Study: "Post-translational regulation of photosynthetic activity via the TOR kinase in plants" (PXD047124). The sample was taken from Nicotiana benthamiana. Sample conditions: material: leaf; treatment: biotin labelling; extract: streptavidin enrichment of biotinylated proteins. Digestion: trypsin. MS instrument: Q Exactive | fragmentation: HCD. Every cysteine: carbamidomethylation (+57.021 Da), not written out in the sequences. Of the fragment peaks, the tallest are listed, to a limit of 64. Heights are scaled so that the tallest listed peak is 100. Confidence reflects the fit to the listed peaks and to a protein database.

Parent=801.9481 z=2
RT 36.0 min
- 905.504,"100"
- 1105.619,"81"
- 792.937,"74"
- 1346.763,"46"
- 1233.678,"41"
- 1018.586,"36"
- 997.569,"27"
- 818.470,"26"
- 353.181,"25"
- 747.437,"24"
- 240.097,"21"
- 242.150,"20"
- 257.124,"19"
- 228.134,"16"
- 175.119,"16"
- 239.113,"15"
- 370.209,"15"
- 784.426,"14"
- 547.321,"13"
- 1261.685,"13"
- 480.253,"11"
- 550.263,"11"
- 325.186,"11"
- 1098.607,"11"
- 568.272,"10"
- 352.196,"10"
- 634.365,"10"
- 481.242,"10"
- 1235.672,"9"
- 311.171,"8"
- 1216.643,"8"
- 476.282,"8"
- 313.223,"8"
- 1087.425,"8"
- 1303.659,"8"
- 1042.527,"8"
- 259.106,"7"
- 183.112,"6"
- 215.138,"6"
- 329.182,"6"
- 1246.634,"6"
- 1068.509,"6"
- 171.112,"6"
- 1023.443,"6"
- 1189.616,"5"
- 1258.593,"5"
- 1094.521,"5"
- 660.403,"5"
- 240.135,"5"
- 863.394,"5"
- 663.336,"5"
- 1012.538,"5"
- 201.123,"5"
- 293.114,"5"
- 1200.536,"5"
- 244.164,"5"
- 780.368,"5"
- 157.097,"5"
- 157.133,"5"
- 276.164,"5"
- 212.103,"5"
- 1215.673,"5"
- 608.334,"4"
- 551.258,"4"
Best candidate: QQLQSISASLASLTR
ID confidence: almost certain
Formula: C67H119N21O24
Calculated monoisotopic mass: 1601.8737 Da
Mass error: +5.0 ppm
Backbone bonds with an ion: 12 of 14
Residues whose order the peaks leave open: S12-L13
Fragment ions:
mz,ion
175.119,y1
183.112,internal SI-H2O
201.123,internal SI
215.138,internal LT
239.113,b2-H2O
240.097,b2-NH3
242.150,internal QL
257.124,b2
276.164,y2
311.171,internal LQS-H2O
329.182,internal LQS
352.196,b3-H2O
353.181,b3-NH3
370.209,b3
476.282,y4
480.253,b4-H2O
481.242,b4-NH3
547.321,y5
568.272,b5-NH3
608.334,y12-H2O++
660.403,y6
747.437,y7
792.937,prec-H2O++
818.470,y8
905.504,y9
1018.586,y10
1105.619,y11
1215.673,y12-H2O
1216.643,y12-NH3
1233.678,y12
1346.763,y13